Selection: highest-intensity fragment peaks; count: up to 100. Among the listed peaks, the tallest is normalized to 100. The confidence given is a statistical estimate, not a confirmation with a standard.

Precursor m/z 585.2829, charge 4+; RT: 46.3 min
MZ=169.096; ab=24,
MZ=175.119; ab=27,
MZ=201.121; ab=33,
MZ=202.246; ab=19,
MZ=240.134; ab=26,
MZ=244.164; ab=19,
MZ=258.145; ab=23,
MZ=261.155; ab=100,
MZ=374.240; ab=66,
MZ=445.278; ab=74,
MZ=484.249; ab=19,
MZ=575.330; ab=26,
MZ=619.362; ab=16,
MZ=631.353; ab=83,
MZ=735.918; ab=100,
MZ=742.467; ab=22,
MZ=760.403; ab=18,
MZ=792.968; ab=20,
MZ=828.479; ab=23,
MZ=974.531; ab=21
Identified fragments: 261.155 (y3 +GGK); 374.240 (y4 +I); 445.278 (y5 +A); 631.353 (y6 +W); 760.403 (y7 +E); 258.145 (b2 +EK); 240.134 (b2-18)
Hits:
* EKEDVPLGGHNDTWEWAIGGK (confidence 0.90)
Monoisotopic mass: 2337.1026 Da
Bond coverage: 6 of 20
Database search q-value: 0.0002
Protein: Phospholipase/carboxylesterase (TGGT1_254690, A0A125YUU0)
Species: Toxoplasma gondii
Precursor neutral mass: 2337.102 Da
Order taken from the database: E1-K2, E3-W14, G19-K21

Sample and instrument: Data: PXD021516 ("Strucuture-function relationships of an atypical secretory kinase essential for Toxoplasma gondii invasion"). Taxon: Toxoplasma gondii GT1. The proteins were cleaved with trypsin. Analysis was carried out on Q Exactive Plus.